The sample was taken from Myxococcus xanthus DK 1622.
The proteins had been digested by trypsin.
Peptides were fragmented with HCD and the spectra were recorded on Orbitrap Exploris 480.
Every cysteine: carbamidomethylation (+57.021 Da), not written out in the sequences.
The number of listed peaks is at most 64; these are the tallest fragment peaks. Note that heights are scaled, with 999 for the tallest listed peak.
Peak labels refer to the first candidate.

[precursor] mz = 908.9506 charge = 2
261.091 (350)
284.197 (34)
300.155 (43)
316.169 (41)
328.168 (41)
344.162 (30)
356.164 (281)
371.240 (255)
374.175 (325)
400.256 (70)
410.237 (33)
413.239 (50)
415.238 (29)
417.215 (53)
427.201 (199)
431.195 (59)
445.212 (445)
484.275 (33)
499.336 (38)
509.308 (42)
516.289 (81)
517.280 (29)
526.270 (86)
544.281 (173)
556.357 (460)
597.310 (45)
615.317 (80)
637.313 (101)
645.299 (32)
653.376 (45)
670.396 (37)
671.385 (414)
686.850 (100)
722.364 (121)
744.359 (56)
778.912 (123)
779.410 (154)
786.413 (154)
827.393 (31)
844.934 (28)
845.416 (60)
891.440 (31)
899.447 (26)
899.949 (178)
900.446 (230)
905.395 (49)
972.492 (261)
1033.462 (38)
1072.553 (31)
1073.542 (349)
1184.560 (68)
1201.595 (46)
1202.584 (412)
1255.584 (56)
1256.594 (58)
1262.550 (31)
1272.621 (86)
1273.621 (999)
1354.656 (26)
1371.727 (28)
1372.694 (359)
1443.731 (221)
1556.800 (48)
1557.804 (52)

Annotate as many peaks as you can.
371.240 [y3 +PVR] | 499.336 [y4 +K] | 556.357 [y5 +G] | 671.385 [y6 +N(deam)] | 786.413 [y7 +D] | 972.492 [y8 +W] | 1073.542 [y9 +T] | 1202.584 [y10 +E] | 1273.621 [y11 +A] | 637.313 [y11++] | 1372.694 [y12 +V] | 686.850 [y12++] | 1443.731 [y13 +A] | 722.364 [y13++] | 1556.800 [y14 +L] | 778.912 [y14++] | 261.091 [b2 +EM] | 374.175 [b3 +L] | 445.212 [b4 +A] | 544.281 [b5 +V] | 615.317 [b6 +A] | 744.359 [b7 +E] | 845.416 [b8 +T] | 1184.560 [y10-H2O] | 1256.594 [y11-NH3] | 356.164 [b3-H2O] | 427.201 [b4-H2O] | 526.270 [b5-H2O] | 597.310 [b6-H2O] | 827.393 [b8-H2O] | 417.215 [a4] | 516.289 [a5] | 899.949 [parent-H2O++] | 900.446 [parent-NH3++] | 284.197 [int. LAV] | 300.155 [int. VAE] | 316.169 [int. MLA] | 415.238 [int. MLAV] | 779.410 [y14++ isotope] | 1557.804 [y14 isotope]

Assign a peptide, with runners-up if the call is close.
EMLAVAETWDN(deam)GKPVR
Confidence in the match: high
Runners-up: n/a

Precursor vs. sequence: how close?
Using the theoretical m/z of 908.9485, one obtains an error of +2.3 ppm.